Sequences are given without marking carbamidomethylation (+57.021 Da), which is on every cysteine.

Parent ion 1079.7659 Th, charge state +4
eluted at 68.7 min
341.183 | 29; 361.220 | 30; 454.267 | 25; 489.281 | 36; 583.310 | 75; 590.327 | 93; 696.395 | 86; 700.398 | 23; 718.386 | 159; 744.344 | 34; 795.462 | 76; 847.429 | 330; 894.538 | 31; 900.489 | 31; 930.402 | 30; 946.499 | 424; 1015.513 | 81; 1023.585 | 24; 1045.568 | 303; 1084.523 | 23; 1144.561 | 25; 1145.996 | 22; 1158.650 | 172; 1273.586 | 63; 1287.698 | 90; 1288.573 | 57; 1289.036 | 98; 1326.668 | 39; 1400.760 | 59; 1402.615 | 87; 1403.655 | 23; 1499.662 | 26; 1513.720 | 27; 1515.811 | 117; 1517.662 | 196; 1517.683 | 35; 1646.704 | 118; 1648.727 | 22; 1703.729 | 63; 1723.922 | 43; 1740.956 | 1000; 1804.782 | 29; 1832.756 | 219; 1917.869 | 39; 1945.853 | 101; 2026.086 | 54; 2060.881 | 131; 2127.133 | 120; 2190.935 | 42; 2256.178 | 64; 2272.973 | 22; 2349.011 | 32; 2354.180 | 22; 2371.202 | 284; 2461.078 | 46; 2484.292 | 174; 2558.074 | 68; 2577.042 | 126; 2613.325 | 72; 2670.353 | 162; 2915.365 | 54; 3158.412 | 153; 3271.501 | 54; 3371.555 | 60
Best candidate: ASLGDKKAEDEEEDEGEIDETGLDPKDIEIVVEQTQVSR
Confidence: firm
Alternative assignments: nothing close
PTMs: none | Molecular formula: C179H291N47O76 | Monoisotopic mass: 4315.0351 Da | Protein match: Nascent polypeptide-associated complex subunit alpha (EGD2, Q5ANP2) | Protein positions: 118-156 | Precursor neutral mass: 4315.034 Da
Fragment assignments: 361.220 is y3 +VSR; 489.281 is y4 +Q; 590.327 is y5 +T; 718.386 is y6 +Q; 847.429 is y7 +E; 946.499 is y8 +V; 1045.568 is y9 +V; 1158.650 is y10 +I; 1287.698 is y11 +E; 1515.811 is y13 +DI; 1740.956 is y15 +PK; 2026.086 is y18 +GLD; 2127.133 is y19 +T; 2256.178 is y20 +E; 2371.202 is y21 +D; 2484.292 is y22 +I; 2613.325 is y23 +E; 2670.353 is y24 +G; 700.398 is b7; 900.489 is b9 +AE; 1015.513 is b10 +D; 1144.561 is b11 +E; 1273.586 is b12 +E; 1517.662 is b14 +ED; 1646.704 is b15 +E; 1703.729 is b16 +G; 1832.756 is b17 +E; 1945.853 is b18 +I; 2060.881 is b19 +D; 1145.996 is b21 2+ +ET; 2461.078 is b23 +GL; 3158.412 is b29; 3271.501 is b30 +I; 1723.922 is y15-NH3; 2354.180 is y21-NH3; 1326.668 is y24-H2O 2+; 1513.720 is y27-NH3 2+; 1499.662 is b14-H2O; 2272.973 is b21-H2O; 2558.074 is b24-H2O; 1804.782 is a17; 1917.869 is a18; 341.183 is internal DPK; 454.267 is internal LDPK; 583.310 is internal PKDIE; 696.395 is internal PKDIEI

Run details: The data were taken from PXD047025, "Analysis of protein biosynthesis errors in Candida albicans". Sample species: Candida albicans. The sample: strain: T0; genotype: wild type; material: cells; medium: YPD; time: exponential phase (OD 1.0-1.5). For digestion, trypsin was used. Acquisition was done on Q Exactive.